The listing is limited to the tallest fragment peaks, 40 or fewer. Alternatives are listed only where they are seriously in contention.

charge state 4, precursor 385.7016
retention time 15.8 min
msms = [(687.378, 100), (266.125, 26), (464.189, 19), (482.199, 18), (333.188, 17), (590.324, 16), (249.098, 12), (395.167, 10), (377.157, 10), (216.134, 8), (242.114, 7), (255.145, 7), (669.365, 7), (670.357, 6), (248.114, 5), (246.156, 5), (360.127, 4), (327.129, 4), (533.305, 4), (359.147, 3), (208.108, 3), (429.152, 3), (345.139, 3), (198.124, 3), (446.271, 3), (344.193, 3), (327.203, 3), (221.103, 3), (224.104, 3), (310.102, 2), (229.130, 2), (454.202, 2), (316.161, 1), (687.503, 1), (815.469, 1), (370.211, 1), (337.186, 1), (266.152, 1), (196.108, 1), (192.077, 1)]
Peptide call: HQESVGSKPGSLSAR
P(correct): 0.99
Chemical formula: C63H106N22O23
Calculated monoisotopic mass: 1538.7801 Da
Precursor error: -1.8 ppm
Share of listed intensity explained: 89%
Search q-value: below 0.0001
Explained peaks:
- 246.156: y2
- 333.188: y3
- 446.271: y4
- 533.305: y5
- 590.324: y6
- 687.378: y7
- 344.193: y7++
- 815.469: y8
- 266.125: b2
- 395.167: b3
- 482.199: b4
- 229.130: y2-NH3
- 316.161: y3-NH3
- 669.365: y7-H2O
- 670.357: y7-NH3
- 248.114: b2-H2O
- 249.098: b2-NH3
- 377.157: b3-H2O
- 464.189: b4-H2O
- 454.202: a4
- 198.124: internal SK-H2O
- 216.134: internal SK
- 224.104: internal PGS-H2O
- 242.114: internal PGS
- 327.129: internal QES-H2O
- 345.139: internal QES
- 370.211: internal GSKP

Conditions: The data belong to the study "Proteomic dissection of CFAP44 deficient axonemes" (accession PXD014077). The specimen is from Leishmania mexicana MHOM/GT/2001/U1103. The sample: strain: MHOM/GT/2001/U1103 Cas9 T7; material: flagellar skeletons (axonemes) of promastigotes; genotype: parental (Cas9 T7); extract: detergent- and salt-insoluble flagellar skeleton fraction. For digestion, trypsin was used. Tandem mass spectra were obtained on Q Exactive by means of HCD fragmentation.